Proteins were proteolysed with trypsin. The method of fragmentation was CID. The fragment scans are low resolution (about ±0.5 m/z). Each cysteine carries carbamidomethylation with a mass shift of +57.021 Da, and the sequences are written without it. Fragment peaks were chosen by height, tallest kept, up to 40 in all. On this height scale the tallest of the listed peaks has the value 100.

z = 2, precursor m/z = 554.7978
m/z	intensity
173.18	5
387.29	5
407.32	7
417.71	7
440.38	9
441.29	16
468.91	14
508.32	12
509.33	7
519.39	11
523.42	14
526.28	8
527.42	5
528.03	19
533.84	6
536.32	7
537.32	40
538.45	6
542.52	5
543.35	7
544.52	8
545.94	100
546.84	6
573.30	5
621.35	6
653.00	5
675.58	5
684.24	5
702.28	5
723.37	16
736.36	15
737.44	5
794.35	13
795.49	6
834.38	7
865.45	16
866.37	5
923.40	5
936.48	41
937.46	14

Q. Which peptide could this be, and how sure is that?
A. ATAEDLTFLK, confident

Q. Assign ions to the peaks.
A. 407.32 = y3, 508.32 = y4, 621.35 = y5, 736.36 = y6, 865.45 = y7, 936.48 = y8, 468.91 = y8^2+, 519.39 = y9^2+, 173.18 = b2, 702.28 = b7, 684.24 = b7-18, 573.30 = a6, 545.94 = parent-18^2+, 737.44 = y6 13C, 866.37 = y7 13C, 937.46 = y8 13C

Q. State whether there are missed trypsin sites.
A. Zero missed sites.